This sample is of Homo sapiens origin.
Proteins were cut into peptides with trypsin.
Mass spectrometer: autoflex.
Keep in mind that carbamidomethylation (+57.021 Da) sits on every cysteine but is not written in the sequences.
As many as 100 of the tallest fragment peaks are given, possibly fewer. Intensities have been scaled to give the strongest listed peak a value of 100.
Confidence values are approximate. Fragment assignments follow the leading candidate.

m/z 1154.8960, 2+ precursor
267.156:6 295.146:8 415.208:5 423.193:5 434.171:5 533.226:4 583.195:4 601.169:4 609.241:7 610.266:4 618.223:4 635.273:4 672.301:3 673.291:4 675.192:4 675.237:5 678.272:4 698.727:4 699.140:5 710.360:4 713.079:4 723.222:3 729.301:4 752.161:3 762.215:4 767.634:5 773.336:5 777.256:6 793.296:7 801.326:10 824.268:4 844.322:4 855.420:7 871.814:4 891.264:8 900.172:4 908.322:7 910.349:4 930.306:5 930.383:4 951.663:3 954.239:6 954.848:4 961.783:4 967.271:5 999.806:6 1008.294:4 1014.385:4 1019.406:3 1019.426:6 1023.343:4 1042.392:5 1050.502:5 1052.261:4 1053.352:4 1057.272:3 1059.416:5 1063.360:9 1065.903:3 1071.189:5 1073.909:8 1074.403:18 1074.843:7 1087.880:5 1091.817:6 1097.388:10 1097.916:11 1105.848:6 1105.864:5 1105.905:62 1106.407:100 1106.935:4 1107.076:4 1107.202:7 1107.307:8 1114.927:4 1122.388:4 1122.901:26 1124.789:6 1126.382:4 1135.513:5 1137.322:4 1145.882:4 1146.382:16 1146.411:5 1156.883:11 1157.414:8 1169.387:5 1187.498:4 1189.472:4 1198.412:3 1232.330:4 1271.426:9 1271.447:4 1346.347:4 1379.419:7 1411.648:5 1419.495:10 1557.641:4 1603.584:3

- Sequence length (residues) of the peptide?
  Length: 19 residues.

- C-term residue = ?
  Residue: lysine (K).

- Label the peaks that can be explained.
  y3 423.193
y7 891.264
y11 1379.419
b6 672.301
b7 801.326
b8 930.383
b9 1059.416
y6-H3PO4 678.272
y7-H3PO4 793.296
y8-H3PO4 908.322
y9-H3PO4 1023.343
b3-H2O 267.156
b9-NH3 1042.392
b17-NH3 2+ 999.806
precursor-H3PO4 2+ 1105.905
precursor-CH4SO 2+ 1122.901
precursor-H2O 2+ 1145.882
precursor-NH3 2+ 1146.382
precursor-H3PO4 2+ iso1 1106.407

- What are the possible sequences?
  1. RGAEEEEEEEDDDS[Phospho]GEEM[Oxidation]K (prob. 99%)